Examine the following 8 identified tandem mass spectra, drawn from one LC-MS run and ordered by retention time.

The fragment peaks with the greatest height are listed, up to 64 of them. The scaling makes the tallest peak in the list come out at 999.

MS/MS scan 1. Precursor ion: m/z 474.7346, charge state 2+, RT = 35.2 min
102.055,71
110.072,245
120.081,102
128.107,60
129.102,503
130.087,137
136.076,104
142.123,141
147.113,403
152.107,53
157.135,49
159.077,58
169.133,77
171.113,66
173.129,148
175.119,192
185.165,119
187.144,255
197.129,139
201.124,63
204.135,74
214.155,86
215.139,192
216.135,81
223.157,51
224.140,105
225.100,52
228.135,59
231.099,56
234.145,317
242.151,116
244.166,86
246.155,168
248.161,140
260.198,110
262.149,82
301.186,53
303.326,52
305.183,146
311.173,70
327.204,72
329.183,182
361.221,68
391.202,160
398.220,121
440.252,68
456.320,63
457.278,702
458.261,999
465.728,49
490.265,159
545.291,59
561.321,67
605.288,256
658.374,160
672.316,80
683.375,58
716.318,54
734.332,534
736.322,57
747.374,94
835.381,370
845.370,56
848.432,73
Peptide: LTEDEVSR (near certain)
Monoisotopic mass: 947.4560 Da
Identified fragments: 175.119 y1 | 262.149 y2 | 361.221 y3 | 490.265 y4 | 605.288 y5 | 734.332 y6 | 835.381 y7 | 215.139 b2 | 716.318 y6-H2O | 197.129 b2-H2O | 187.144 a2 | 465.728 precursor-H2O^2+ | 102.055 immonium E

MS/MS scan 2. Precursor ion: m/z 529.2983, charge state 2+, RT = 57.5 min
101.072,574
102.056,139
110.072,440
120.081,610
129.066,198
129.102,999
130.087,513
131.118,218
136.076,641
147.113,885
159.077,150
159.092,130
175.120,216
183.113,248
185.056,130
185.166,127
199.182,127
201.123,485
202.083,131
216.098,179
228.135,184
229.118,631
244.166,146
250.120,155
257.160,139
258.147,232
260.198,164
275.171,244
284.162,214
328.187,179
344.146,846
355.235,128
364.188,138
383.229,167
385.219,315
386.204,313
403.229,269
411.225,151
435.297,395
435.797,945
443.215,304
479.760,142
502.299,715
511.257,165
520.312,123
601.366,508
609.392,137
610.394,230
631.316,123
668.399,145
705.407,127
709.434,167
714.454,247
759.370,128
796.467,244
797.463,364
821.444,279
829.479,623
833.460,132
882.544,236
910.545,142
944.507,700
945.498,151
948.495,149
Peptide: IDDLVVQQK (near certain)
Monoisotopic mass: 1056.5815 Da
Identified fragments: 147.113 y1 | 275.171 y2 | 403.229 y3 | 502.299 y4 | 601.366 y5 | 714.454 y6 | 829.479 y7 | 944.507 y8 | 229.118 b2 | 344.146 b3 | 129.102 y1-H2O | 130.087 y1-NH3 | 257.160 y2-H2O | 258.147 y2-NH3 | 385.219 y3-H2O | 386.204 y3-NH3 | 201.123 a2 | 328.187 int. DLV | 443.215 int. DDLV | 101.072 immonium Q

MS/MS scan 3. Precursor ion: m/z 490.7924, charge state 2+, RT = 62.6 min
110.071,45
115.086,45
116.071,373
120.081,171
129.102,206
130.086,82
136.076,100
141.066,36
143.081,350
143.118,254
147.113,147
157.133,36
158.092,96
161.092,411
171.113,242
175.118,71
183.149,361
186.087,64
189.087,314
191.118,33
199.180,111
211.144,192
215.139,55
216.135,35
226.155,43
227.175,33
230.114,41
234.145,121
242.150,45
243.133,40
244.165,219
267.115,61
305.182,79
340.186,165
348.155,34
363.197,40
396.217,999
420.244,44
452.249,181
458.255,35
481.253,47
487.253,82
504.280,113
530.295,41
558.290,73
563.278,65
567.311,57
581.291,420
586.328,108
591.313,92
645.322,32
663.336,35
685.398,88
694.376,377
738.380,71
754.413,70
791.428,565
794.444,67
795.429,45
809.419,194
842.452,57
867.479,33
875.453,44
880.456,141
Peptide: LLEVLEHK (very likely)
Monoisotopic mass: 979.5702 Da
Identified fragments: 147.113 y1 | 754.413 y6 | 867.479 y7 | 227.175 b2 | 129.102 y1-H2O | 130.086 y1-NH3 | 199.180 a2 | 110.071 immonium H

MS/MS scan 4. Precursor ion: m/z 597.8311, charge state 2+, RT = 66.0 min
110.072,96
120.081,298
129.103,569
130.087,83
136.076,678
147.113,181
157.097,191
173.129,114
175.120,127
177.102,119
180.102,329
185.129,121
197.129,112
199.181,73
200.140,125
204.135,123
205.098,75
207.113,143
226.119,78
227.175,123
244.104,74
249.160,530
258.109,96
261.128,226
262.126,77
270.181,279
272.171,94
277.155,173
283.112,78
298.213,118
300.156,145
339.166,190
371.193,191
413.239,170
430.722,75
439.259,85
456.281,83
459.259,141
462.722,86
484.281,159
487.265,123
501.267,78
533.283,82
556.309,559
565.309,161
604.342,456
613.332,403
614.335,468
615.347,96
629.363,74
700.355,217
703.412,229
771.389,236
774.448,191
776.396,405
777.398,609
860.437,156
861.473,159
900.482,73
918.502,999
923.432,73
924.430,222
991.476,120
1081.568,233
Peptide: IYGSAVGSLATR (near certain)
Monoisotopic mass: 1193.6404 Da
Identified fragments: 175.120 y1 | 604.342 y6 | 703.412 y7 | 774.448 y8 | 861.473 y9 | 918.502 y10 | 1081.568 y11 | 277.155 b2 | 249.160 a2 | 136.076 immonium Y

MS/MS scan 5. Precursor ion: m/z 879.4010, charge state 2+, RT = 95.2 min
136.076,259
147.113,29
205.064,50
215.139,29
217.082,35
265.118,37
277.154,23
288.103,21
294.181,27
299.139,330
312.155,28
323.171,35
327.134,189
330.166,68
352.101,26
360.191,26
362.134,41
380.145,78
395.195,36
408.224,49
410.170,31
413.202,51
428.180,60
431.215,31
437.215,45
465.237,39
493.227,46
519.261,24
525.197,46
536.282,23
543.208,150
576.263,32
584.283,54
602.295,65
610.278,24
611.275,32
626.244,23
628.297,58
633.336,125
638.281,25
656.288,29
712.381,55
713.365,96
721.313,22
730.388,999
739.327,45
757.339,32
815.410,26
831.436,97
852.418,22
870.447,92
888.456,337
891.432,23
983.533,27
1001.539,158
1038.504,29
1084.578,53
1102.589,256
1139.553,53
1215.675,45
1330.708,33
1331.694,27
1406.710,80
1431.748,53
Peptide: GM(ox)M(ox)PGLTFSNELIC(cam)R (very likely)
Monoisotopic mass: 1756.7946 Da
Identified fragments: 891.432 y7 | 1038.504 y8 | 1139.553 y9 | 1406.710 y12 | 205.064 b2 | 352.101 b3 | 437.215 y7-H2O^2+ | 288.103 b3-CH4SO

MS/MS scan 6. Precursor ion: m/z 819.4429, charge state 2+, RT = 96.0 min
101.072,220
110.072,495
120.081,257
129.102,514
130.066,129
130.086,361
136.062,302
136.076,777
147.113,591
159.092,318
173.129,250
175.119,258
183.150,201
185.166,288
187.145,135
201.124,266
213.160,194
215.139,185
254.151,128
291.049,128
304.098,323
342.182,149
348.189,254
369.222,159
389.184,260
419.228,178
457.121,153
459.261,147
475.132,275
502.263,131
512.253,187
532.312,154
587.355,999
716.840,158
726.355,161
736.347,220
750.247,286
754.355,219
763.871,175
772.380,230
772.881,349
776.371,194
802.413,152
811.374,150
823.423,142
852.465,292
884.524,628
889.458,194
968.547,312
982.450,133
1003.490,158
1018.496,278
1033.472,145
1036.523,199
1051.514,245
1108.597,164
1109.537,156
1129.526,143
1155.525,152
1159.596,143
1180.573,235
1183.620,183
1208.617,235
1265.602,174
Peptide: MDGIISHPSIPPFVK (very likely)
Monoisotopic mass: 1636.8647 Da
Identified fragments: 147.113 y1 | 587.355 y5 | 884.524 y8 | 304.098 b3 | 754.355 b7 | 1051.514 b10 | 129.102 y1-H2O | 130.086 y1-NH3 | 512.253 b5-H2O | 736.347 b7-H2O | 726.355 a7 | 342.182 int. PPF | 110.072 immonium H | 120.081 immonium F

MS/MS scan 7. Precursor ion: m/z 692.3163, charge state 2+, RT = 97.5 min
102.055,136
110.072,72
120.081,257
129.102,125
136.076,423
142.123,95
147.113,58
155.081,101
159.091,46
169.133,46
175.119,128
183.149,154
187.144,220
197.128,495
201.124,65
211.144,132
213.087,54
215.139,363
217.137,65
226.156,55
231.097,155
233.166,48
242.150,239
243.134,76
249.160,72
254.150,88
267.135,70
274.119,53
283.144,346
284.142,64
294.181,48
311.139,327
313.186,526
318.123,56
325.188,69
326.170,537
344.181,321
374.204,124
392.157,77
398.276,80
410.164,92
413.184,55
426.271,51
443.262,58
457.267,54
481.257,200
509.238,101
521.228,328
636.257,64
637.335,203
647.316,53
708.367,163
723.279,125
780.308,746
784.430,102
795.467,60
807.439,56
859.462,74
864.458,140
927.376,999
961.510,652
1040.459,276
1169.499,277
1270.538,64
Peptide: LTEIFGSDWC(cam)R (very likely)
Monoisotopic mass: 1382.6289 Da
Identified fragments: 175.119 y1 | 521.228 y3 | 636.257 y4 | 780.308 y6 | 927.376 y7 | 1040.459 y8 | 1169.499 y9 | 215.139 b2 | 344.181 b3 | 457.267 b4 | 318.123 y2-NH3 | 197.128 b2-H2O | 326.170 b3-H2O | 187.144 a2 | 213.087 int. TE-H2O | 231.097 int. TE | 243.134 int. EI | 102.055 immonium E | 120.081 immonium F | 159.091 immonium W

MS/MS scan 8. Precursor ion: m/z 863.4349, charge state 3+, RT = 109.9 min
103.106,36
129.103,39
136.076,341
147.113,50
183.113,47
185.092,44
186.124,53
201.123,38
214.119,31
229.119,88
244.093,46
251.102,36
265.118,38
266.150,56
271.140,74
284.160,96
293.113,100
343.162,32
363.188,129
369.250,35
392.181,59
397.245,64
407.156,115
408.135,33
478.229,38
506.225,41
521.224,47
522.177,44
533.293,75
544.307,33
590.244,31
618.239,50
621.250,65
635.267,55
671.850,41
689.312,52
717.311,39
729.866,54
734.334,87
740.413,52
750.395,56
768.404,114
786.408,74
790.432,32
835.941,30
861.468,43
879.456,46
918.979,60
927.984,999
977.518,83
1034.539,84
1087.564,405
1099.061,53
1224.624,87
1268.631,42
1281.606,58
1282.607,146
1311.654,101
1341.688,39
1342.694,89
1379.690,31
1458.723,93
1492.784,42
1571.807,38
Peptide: LDYENVPSVIFSHPEAGSIGISEK (near certain)
Monoisotopic mass: 2587.2806 Da
Identified fragments: 147.113 y1 | 363.188 y3 | 533.293 y5 | 790.432 y8 | 861.468 y9 | 1087.564 y11 | 1224.624 y12 | 1311.654 y13 | 1458.723 y14 | 729.866 y14^2+ | 1571.807 y15 | 786.408 y15^2+ | 835.941 y16^2+ | 879.456 y17^2+ | 927.984 y18^2+ | 977.518 y19^2+ | 1034.539 y20^2+ | 1099.061 y21^2+ | 229.119 b2 | 392.181 b3 | 521.224 b4 | 635.267 b5 | 734.334 b6 | 129.103 y1-H2O | 918.979 y18-H2O^2+ | 618.239 b5-NH3 | 717.311 b6-NH3 | 201.123 a2 | 185.092 int. PS | 186.124 int. NV-CO | 214.119 int. NV | 244.093 int. EN | 265.118 int. YE-CO | 266.150 int. VPS-H2O | 284.160 int. VPS | 293.113 int. YE | 343.162 int. ENV | 397.245 int. PSVI | 407.156 int. YEN | 506.225 int. YENV | 136.076 immonium Y

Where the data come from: The protease used was trypsin. Fragmentation was done with HCD.